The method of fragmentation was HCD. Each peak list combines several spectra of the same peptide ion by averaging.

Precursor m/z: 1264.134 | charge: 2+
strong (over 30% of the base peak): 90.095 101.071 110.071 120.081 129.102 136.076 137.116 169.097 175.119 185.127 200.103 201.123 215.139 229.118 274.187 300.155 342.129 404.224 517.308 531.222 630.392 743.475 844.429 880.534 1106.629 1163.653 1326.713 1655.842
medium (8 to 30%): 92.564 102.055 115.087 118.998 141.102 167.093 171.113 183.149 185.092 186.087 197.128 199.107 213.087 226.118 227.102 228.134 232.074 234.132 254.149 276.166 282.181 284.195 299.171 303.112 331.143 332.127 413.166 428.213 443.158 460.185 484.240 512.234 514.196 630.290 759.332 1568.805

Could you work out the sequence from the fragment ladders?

For the precursor at m/z 1264.134 in charge state 2+, the neutral mass is 2526.253 Da.

Take water plus a proton (19.018) as the start and read the y series from the C-terminus:
y1 175.119: +156.101 = R
y2 276.166: +101.047 = T
y3 404.224: +128.058 = Q
y4 517.308: +113.084 = L/I
y5 630.392: +113.084 = L/I
y6 743.475: +113.083 = L/I
y7 880.534: +137.059 = H
y9 1106.629: +226.095 = a gap that fits E + P (order open)
y10 1163.653: +57.024 = G
y11 1326.713: +163.060 = Y
y13 1568.805: +242.092 = a gap that fits N + Q (order open)
y14 1655.842: +87.037 = S
What remains between the final y ion and the whole peptide (MH+)? 871.42 = a stretch of undetermined residues

b series from the N-terminal end, starting value H+ (1.007):
b2 229.118: +228.111 = a gap that fits D + L/I, or E + V, or M + P (order open)
b3 300.155: +71.037 = A
b4 428.213: +128.058 = Q
b5 531.222: +103.009 = C
b6 630.290: +99.068 = V
b7 759.332: +129.042 = E

b 759.332 plus y 1655.842 differs from the neutral mass plus two protons by 113.09 = L/I

Partial sequence: <228.111>AQCVELS<242.092>YG<226.095>HLLLQTR. L = Leu or Ile.

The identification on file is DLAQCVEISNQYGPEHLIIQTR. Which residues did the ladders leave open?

228.111 Da is DL, whose residues add up to 228.111.
242.092 Da is NQ, whose residues add up to 242.102.
226.095 Da is PE, whose residues add up to 226.095.
Its calculated mass is 2526.254 Da, and the precursor gives 2526.253.

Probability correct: 99%
Fragment annotation: 101.07 -> imm. Q, 102.06 -> imm. E, 110.07 -> imm. H, 136.08 -> imm. Y, 175.12 -> y1, 185.13 -> int. LA, 199.11 -> int. PE-CO, 200.10 -> int. AQ, 201.12 -> a2, 227.10 -> int. PE, 229.12 -> b2, 232.07 -> int. QC, 276.17 -> y2, 300.16 -> b3, 303.11 -> int. AQC, 331.14 -> int. QCV, 332.13 -> int. CVE, 404.22 -> y3, 428.21 -> b4, 460.19 -> int. QCVE, 514.20 -> b5-NH3, 517.31 -> y4, 531.22 -> b5, 630.29 -> b6, 630.39 -> y5, 743.48 -> y6, 759.33 -> b7, 880.53 -> y7, 1106.63 -> y9, 1163.65 -> y10, 1326.71 -> y11, 1568.81 -> y13, 1655.84 -> y14